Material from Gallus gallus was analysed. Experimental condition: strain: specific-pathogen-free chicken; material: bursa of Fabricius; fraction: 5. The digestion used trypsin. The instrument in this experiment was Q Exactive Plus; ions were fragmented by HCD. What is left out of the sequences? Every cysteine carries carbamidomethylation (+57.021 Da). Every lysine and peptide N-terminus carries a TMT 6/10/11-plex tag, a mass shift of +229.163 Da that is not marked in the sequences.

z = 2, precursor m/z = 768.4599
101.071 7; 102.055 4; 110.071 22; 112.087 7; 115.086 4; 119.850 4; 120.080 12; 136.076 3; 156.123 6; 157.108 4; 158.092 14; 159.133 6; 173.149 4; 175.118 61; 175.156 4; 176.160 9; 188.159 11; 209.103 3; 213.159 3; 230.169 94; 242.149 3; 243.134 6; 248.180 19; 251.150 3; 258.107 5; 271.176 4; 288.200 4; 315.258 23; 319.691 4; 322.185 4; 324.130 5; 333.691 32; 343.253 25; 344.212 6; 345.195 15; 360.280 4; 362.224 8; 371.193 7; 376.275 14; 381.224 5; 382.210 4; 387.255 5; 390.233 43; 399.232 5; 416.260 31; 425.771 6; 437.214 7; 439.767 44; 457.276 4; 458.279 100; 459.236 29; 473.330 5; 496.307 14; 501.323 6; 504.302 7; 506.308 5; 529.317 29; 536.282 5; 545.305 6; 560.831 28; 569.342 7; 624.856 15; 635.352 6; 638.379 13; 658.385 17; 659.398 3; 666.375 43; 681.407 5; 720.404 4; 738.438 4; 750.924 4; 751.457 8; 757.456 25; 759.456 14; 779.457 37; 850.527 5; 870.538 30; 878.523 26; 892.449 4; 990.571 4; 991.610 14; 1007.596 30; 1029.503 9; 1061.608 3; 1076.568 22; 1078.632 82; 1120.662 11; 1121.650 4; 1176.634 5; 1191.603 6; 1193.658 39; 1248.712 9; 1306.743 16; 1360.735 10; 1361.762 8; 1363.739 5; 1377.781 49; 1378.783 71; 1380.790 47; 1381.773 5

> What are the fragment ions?
458.279 b2, 230.169 cleaved tag, 1078.632 y9, 175.118 y1, 439.767 b6(2+), 390.233 b5(2+), 666.375 b4, 1193.658 y10, 779.457 b5, 416.260 y3, 1007.596 y8, 870.538 y7, 529.317 b3, 560.831 b8(2+), 878.523 b6, 343.253 b1, 757.456 y6, 315.258 a1, 110.071 imm H, 658.385 y5, 624.856 b9(2+), 496.307 b7(2+), 991.610 b7, 759.456 p-H2O(2+), 158.092 y1-NH3, 638.379 a4, 1120.662 b8, 1248.712 b9, 504.302 y8(2+), 112.087 imm R-NH3, 437.214 internal DAHL, 371.193 internal LEQ, 101.071 imm Q, 243.134 internal LE, 501.323 a3, 545.305 y4, 681.407 b10(2+), 324.130 internal DAH, 399.232 y3-NH3, 381.224 b5-H2O(2+), 850.527 a6, 1176.634 y10-NH3, 258.107 internal EQ, 990.571 y8-NH3, 322.185 internal AHL, 288.200 y2, 102.055 imm E, 271.176 y2-NH3, 157.108 y1-H2O, 251.150 internal HL, 242.149 internal QL, 213.159 internal LV, 1061.608 y9-NH3, 209.103 internal AH

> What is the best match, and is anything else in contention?
LDAHLVLEQLR
Probability correct: 0.99

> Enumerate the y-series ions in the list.
y1, y2, y3, y4, y5, y6, y7, y8, y9 and y10.

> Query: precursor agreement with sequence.
Theory gives m/z 768.4590; the error is then +1.2 ppm.